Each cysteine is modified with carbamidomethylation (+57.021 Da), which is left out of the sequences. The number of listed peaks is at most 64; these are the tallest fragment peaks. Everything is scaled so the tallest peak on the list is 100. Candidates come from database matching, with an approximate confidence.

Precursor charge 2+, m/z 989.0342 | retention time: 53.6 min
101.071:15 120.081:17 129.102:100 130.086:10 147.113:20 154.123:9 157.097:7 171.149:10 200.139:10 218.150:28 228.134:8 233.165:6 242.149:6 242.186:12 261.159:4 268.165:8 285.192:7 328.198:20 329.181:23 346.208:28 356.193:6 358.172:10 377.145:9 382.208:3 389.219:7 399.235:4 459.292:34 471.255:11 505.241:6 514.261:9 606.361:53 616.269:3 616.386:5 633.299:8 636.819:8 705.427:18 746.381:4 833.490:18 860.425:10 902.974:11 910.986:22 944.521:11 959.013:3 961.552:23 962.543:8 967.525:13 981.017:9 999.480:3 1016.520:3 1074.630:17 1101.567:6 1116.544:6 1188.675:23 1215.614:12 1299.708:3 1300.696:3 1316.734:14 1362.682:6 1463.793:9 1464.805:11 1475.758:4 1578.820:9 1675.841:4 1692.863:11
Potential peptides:
1. (+43.01)-IKNDFQNLQQVFLQAK - very likely, 90%
Modifications: carbamylation on the N-terminus
Chemical formula: C89H141N25O26
Calculated monoisotopic mass: 1976.0480 Da
Intensity explained: 81%
Bond coverage: 15 of 15
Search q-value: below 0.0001
Species: Mus musculus
Precursor neutral mass: 1976.054 Da
Residues the ladder does not order: none
Identified fragments:
101.071,immonium Q
120.081,immonium F
129.102,a1
130.086,y1-NH3
147.113,y1
157.097,b1
200.139,y2-H2O
218.150,y2
228.134,internal NL
233.165,internal FL-CO
242.149,internal LQ
261.159,internal FL
268.165,b2-NH3
285.192,b2
328.198,y3-H2O
329.181,y3-NH3
346.208,y3
356.193,internal QNL
358.172,internal KND
377.145,internal NDF
382.208,b3-NH3
389.219,internal FLQ
399.235,b3
459.292,y4
505.241,internal KNDF
514.261,b4
606.361,y5
636.819,b10++
705.427,y6
833.490,y7
910.986,y15++
944.521,y8-NH3
961.552,y8
999.480,b8-NH3
1016.520,b8
1074.630,y9
1188.675,y10
1299.708,y11-NH3
1316.734,y11
1463.793,y12
1464.805,y12 iso1
1578.820,y13
1675.841,y14-NH3
1692.863,y14

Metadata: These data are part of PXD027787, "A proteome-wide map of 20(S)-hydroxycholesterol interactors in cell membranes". The biological source of the sample is Mus musculus. Recorded for this sample: strain: NIH3T3; material: cell lysate; extract: biotinylated 20(S)-hydroxycholesterol probe pulldown. Enzyme used for proteolysis: trypsin. Fragmentation was done with HCD.